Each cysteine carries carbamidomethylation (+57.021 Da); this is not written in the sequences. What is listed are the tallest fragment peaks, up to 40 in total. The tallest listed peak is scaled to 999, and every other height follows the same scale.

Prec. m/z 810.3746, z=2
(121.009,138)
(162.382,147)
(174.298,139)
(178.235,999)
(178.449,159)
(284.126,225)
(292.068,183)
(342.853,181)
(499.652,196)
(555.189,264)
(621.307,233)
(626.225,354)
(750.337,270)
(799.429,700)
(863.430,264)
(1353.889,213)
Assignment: (pyro)-QCAETALLEGELM(ox)R
Reliability: toss-up
Observed mass: 1618.735 Da
Identified fragments:
* 621.307 = y5
* 750.337 = y6
* 863.430 = y7
* 799.429 = y7-CH4SO
* 555.189 = b5-H2O
* 626.225 = b6-H2O

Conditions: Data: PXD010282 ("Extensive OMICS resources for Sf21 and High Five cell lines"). Species listed for the study: Spodoptera frugiperda and Trichoplusia ni. Sample details: strain: High Five; material: cells; extract: tryptic peptides, high pH reversed-phase prefractionated; method: MaxQuant Andromeda peak list, HCD FTMS. Protease used: trypsin. Processing: isotope clusters collapsed and converted to charge 1; other peaks left as measured.